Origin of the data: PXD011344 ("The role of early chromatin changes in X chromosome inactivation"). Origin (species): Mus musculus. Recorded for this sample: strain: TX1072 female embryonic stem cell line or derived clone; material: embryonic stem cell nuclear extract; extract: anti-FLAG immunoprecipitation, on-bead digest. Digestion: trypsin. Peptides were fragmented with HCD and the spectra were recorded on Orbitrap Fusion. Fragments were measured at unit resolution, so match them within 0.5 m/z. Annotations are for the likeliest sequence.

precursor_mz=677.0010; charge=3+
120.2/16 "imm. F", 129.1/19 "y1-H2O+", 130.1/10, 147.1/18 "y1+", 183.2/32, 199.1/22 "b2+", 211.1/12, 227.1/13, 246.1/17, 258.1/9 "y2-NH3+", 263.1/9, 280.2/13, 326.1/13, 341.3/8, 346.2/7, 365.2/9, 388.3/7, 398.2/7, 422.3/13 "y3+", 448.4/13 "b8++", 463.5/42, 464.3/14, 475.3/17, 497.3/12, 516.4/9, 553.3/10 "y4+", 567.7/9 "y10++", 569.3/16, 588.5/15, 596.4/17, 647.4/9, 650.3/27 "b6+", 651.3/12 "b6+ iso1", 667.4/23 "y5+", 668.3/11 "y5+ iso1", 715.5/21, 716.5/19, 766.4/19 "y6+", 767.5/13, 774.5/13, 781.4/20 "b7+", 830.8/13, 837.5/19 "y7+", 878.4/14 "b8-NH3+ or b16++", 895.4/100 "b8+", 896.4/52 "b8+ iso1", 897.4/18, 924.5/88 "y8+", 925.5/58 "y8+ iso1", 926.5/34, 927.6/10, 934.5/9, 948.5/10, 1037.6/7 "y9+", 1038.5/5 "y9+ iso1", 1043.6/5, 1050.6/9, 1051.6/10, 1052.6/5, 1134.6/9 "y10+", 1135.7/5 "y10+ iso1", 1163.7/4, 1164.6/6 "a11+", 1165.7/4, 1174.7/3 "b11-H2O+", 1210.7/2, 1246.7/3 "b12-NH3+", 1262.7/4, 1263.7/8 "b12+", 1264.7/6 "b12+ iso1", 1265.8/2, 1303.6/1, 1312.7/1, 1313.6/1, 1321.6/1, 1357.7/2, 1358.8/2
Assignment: TPQPPEMNPLSAVNMFQK, probability 0.99
Formula: C89H141N23O27S2
Theoretical neutral mass: 2027.9809 Da
Share of listed intensity explained: 55%
Bonds covered: 12 of 17
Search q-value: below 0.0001
Protein's organism: Mus musculus
Observed mass: 2027.981 Da